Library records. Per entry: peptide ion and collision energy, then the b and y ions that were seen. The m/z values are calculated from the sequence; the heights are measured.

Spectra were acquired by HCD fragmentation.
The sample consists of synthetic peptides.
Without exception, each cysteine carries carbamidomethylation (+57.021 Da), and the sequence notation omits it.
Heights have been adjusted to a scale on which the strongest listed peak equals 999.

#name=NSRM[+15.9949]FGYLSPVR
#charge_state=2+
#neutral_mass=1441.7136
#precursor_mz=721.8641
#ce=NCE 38
Product m/z | Intensity | assignment
:-: | :-: | :-:
175.119 | 999 | y1
202.082 | 160 | b2
358.183 | 260 | b3
371.240 | 350 | y3
458.272 | 300 | y4
536.748 | 30 | b9++
571.356 | 250 | y5
709.309 | 40 | b6
734.420 | 170 | y6
791.441 | 509 | y7
872.372 | 50 | b7
938.509 | 509 | y8
985.456 | 40 | b8
1072.488 | 80 | b9
1085.545 | 30 | y9
1268.609 | 20 | b11

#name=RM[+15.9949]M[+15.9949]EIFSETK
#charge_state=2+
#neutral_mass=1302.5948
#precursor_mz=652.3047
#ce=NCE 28
Product m/z | Intensity | assignment
:-: | :-: | :-:
147.113 | 340 | y1
248.160 | 999 | y2
304.144 | 20 | b2
347.157 | 50 | b5++
377.203 | 70 | y3
420.691 | 50 | b6++
464.235 | 190 | y4
528.728 | 20 | b8++
580.222 | 70 | b4
611.304 | 549 | y5
693.306 | 200 | b5
724.388 | 70 | y6
840.374 | 230 | b6
853.430 | 20 | y7
927.406 | 120 | b7
1056.449 | 649 | b8
1147.501 | 20 | y9
1157.497 | 180 | b9

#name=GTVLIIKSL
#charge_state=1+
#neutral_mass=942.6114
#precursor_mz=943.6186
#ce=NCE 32
Product m/z | Intensity | assignment
:-: | :-: | :-:
258.145 | 260 | b3
347.229 | 280 | y3
371.229 | 999 | b4
460.313 | 160 | y4
484.313 | 629 | b5
573.397 | 50 | y5
597.397 | 100 | b6
686.481 | 20 | y6
725.492 | 10 | b7
812.524 | 170 | b8

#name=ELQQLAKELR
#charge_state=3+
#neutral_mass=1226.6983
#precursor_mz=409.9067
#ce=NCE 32
Product m/z | Intensity | assignment
:-: | :-: | :-:
175.119 | 419 | y1
243.134 | 32 | b2
273.174 | 226 | y4++
288.203 | 500 | y2
308.692 | 403 | y5++
365.235 | 322 | y6++
417.246 | 935 | y3
429.264 | 161 | y7++
493.293 | 113 | y8++
545.341 | 709 | y4
549.835 | 32 | y9++
616.378 | 999 | y5
729.462 | 435 | y6
857.520 | 64 | y7

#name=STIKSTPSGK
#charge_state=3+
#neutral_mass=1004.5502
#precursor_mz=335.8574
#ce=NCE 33
Product m/z | Intensity | assignment
:-: | :-: | :-:
147.113 | 390 | y1
189.087 | 210 | b2
194.613 | 220 | y4++
204.134 | 569 | y2
291.166 | 829 | y3
352.701 | 60 | y7++
388.219 | 999 | y4
430.266 | 40 | b4
489.267 | 100 | y5
517.298 | 60 | b5
576.299 | 340 | y6
704.394 | 210 | y7

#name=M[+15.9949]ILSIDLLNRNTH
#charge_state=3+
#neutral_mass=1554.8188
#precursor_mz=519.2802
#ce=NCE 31
Product m/z | Intensity | assignment
:-: | :-: | :-:
156.077 | 488 | y1
257.124 | 44 | y2
261.127 | 333 | b2
374.211 | 178 | b3
434.243 | 400 | y7++
491.757 | 266 | y8++
548.299 | 311 | y9++
591.815 | 821 | y10++
641.311 | 266 | y5
648.357 | 999 | y11++
754.395 | 266 | y6
867.480 | 67 | y7
982.506 | 266 | y8

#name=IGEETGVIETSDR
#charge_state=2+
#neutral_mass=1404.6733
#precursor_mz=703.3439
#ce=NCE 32
Product m/z | Intensity | assignment
:-: | :-: | :-:
171.113 | 290 | b2
175.119 | 300 | y1
290.146 | 20 | y2
300.155 | 260 | b3
377.178 | 70 | y3
429.198 | 110 | b4
478.226 | 300 | y4
530.246 | 20 | b5
587.267 | 50 | b6
607.268 | 500 | y5
686.336 | 60 | b7
720.352 | 999 | y6
819.421 | 280 | y7
876.442 | 949 | y8
977.490 | 789 | y9
1106.532 | 400 | y10
1235.575 | 110 | y11
1292.596 | 470 | y12

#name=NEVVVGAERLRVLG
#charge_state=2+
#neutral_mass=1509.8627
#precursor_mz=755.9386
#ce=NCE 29
Product m/z | Intensity | assignment
:-: | :-: | :-:
244.093 | 769 | b2
288.192 | 30 | y3
343.161 | 999 | b3
442.230 | 529 | b4
444.293 | 60 | y4
457.283 | 30 | y8++
485.793 | 60 | y9++
535.327 | 80 | y10++
541.298 | 110 | b5
557.377 | 110 | y5
584.862 | 110 | y11++
612.346 | 470 | b11++
634.396 | 859 | y12++
661.881 | 180 | b12++
669.357 | 40 | b7
698.917 | 100 | y13++
713.478 | 190 | y6
718.423 | 400 | b13++
798.399 | 30 | b8
970.579 | 140 | y9
1069.648 | 110 | y10
1168.716 | 90 | y11

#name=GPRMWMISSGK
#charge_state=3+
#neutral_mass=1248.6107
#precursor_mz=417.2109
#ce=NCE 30
Product m/z | Intensity | assignment
:-: | :-: | :-:
147.113 | 130 | y1
189.603 | 10 | y4++
204.134 | 330 | y2
246.145 | 30 | y5++
291.166 | 340 | y3
311.183 | 110 | b3
314.655 | 80 | b5++
378.198 | 999 | y4
380.175 | 70 | b6++
442.223 | 170 | b4
480.233 | 60 | b8++
491.282 | 559 | y5
548.276 | 20 | y9++
622.323 | 150 | y6
628.302 | 370 | b5
759.343 | 480 | b6
808.402 | 20 | y7
872.427 | 10 | b7

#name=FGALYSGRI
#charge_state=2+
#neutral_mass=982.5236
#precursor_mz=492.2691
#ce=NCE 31
Product m/z | Intensity | assignment
:-: | :-: | :-:
205.097 | 599 | b2
276.134 | 659 | b3
298.164 | 30 | y5++
345.224 | 70 | y3
354.706 | 10 | y6++
389.218 | 50 | b4
432.257 | 410 | y4
595.320 | 999 | y5
708.404 | 370 | y6
779.441 | 210 | y7
836.462 | 340 | y8

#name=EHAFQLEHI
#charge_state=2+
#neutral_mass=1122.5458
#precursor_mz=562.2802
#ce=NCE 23
Product m/z | Intensity | assignment
:-: | :-: | :-:
132.102 | 20 | y1
267.109 | 769 | b2
269.161 | 340 | y2
338.146 | 300 | b3
398.203 | 110 | y3
485.214 | 60 | b4
496.733 | 519 | b8++
497.759 | 320 | y8++
511.287 | 180 | y4
613.273 | 60 | b5
639.346 | 200 | y5
726.357 | 100 | b6
786.414 | 430 | y6
855.400 | 240 | b7
857.452 | 999 | y7
992.458 | 20 | b8